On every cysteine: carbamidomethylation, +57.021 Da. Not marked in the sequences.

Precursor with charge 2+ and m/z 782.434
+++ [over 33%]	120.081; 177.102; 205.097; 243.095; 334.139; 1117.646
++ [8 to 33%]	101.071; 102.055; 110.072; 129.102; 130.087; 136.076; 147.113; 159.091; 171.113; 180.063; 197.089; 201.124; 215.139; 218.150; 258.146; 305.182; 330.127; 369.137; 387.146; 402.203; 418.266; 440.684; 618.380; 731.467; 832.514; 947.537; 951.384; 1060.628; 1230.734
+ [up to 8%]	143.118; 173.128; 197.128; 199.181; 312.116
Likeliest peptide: GFELGLDTLSILSAK
Estimated confidence: 99%
Mods: none
Elemental formula: C71H118N16O23
Theoretical neutral mass: 1562.8556 Da
Share of listed intensity explained: 73%
Bond coverage: 12 of 14
From protein: Nebulin-related-anchoring protein isoform X1 (nrap, A0A8M9QIV4)
Explained peaks: 102.055 = imm(E) | 120.081 = imm(F) | 129.102 = y1-H2O | 130.087 = y1-NH3 | 143.118 = internal LG-CO | 147.113 = y1 | 171.113 = internal LG | 177.102 = a2 | 197.128 = internal TL-H2O | 201.124 = y2-NH3 | 205.097 = b2 | 215.139 = internal TL | 218.150 = y2 | 305.182 = y3 | 334.139 = b3 | 418.266 = y4 | 618.380 = y6 | 731.467 = y7 | 832.514 = y8 | 947.537 = y9 | 1060.628 = y10 | 1117.646 = y11 | 1230.734 = y12

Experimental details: The biological source of the sample is Danio rerio. Conditions of this sample: material: larval heads. Protein cleavage by trypsin. The experiment used Q Exactive as its mass spectrometer. The peak lists were processed by MaxQuant, which moves fragments of known charge to their 1+ m/z.